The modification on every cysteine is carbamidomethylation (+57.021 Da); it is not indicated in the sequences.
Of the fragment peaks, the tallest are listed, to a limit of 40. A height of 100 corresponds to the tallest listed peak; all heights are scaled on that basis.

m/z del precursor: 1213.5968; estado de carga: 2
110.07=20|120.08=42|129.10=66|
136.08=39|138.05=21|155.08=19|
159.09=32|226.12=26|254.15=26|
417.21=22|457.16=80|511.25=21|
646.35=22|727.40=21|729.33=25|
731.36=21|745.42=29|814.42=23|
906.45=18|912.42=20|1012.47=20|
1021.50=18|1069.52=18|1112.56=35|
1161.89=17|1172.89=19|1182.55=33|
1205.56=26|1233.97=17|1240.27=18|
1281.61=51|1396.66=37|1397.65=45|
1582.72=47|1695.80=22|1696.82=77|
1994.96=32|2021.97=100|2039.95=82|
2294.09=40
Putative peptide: PGVYTKVCNYVDWIQNTIAAN
How sure: 99%
Other candidates: none in contention
Calculated monoisotopic mass: 2425.1736 Da | Error: +2.2 ppm | Explained intensity: 36% | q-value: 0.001 | Neutral mass: 2425.179 Da
Peaks accounted for:
Y immonium 136.08
b2+ 155.08
W immonium 159.09
b3+ 254.15
b4+ 417.21
b6+ 646.35
b7-H2O+ 727.40
y7+ 731.36
b7+ 745.42
b15++ 912.42
b10+ 1182.55
b11+ 1281.61
b12+ 1396.66
b13+ 1582.72
b14+ 1695.80
b20+ 2294.09

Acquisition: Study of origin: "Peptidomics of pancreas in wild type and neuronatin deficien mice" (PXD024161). Sample: Mus musculus. Sample details: material: pancreas; extract: peptides, guanidine HCl extraction and solid phase extraction, reduced and alkylated. Protease treatment was omitted before the peptides were measured. Acquired on Q Exactive.